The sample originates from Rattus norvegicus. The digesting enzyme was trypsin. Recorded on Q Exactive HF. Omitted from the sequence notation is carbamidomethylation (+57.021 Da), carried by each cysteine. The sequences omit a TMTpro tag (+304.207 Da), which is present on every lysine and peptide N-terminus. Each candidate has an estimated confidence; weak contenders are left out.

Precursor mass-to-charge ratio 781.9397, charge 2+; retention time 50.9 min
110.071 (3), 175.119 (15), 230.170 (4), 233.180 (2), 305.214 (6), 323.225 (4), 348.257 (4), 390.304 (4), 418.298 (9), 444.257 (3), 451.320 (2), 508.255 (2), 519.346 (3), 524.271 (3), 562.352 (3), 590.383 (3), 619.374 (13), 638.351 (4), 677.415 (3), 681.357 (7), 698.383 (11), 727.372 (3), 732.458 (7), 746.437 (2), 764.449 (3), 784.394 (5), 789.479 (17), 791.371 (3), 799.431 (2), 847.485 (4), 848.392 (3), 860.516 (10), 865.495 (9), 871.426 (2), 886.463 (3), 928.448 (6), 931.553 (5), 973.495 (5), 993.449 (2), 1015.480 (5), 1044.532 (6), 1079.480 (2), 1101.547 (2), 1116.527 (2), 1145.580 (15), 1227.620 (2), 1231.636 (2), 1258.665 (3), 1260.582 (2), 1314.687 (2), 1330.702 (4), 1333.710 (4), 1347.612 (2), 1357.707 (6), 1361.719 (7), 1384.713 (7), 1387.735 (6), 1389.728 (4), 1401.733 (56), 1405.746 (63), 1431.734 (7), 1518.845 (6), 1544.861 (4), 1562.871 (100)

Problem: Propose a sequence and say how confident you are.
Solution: LTASSTPPTLDR
Certainty: very high, 99%
Alternatives: none

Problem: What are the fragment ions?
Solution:
175.12 y1
305.21 whole tag
390.30 a1
418.30 b1
519.35 b2
524.27 internal PPTLD
590.38 b3
677.42 b4
681.36 y6-NH3
698.38 y6
746.44 b5-H2O
764.45 b5
799.43 y7
847.49 b6-H2O
865.50 b6
886.46 y8
973.50 y9
1044.53 y10
1145.58 y11
1562.87 precursor
Another precursor seems to contribute: SGLGLGAASGSTSGSGPADSVM[+15.9949]R [z=3] - y4 508.26, b3 562.35, b4 619.37, b5 732.46, b6 789.48, y7 791.37, y8 848.39, b7 860.52, b8 931.55, y11 1079.48